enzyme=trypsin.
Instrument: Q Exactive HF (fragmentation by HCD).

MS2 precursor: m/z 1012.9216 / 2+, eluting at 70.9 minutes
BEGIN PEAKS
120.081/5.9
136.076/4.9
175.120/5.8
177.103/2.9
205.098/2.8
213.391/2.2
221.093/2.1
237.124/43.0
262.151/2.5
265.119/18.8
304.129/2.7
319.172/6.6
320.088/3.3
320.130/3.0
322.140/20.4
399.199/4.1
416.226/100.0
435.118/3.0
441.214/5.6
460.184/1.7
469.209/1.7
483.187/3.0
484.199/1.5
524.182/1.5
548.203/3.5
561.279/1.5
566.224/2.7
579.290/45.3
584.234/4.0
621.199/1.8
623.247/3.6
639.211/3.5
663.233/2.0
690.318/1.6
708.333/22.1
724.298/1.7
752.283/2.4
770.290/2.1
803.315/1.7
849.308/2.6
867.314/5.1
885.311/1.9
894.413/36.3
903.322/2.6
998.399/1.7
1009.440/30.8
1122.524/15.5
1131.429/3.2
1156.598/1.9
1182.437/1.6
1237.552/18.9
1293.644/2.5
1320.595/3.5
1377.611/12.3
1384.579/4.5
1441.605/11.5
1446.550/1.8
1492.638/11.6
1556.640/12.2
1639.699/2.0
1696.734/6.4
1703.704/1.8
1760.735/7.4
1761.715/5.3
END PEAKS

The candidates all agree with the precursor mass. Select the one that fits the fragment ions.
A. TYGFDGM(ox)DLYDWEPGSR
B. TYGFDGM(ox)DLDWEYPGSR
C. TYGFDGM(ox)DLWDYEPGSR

B
b and y ions matched to peaks: 17 for A, 22 for B and 18 for C.

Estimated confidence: 99%
Fragment annotation: imm(F) at 120.081; imm(Y) at 136.076; y1 at 175.120; int. GF-CO at 177.103; int. GF at 205.098; int. YG at 221.093; a2 at 237.124; y2 at 262.151; b2 at 265.119; b3-H2O at 304.129; y3 at 319.172; b3 at 322.140; y4-NH3 at 399.199; y4 at 416.226; int. DGM(ox)D at 435.118; a4 at 441.214; b4 at 469.209; int. YGFD at 483.187; y5-H2O at 561.279; b5-H2O at 566.224; y5 at 579.290; b5 at 584.234; b6-H2O at 623.247; y6-H2O at 690.318; y6 at 708.333; b7-CH4SO at 724.298; b7-H2O at 770.290; b8-H2O at 885.311; y7 at 894.413; b8 at 903.322; b9-H2O at 998.399; y8 at 1009.440; y9 at 1122.524; b10 at 1131.429; y10 at 1237.552; y11-CH4SO at 1320.595; y12-CH4SO at 1377.611; y11 at 1384.579; y12 at 1441.605; b12 at 1446.550; y13-CH4SO at 1492.638; y13 at 1556.640; y14-CH4SO at 1639.699; y15-CH4SO at 1696.734; y14 at 1703.704; y15 at 1760.735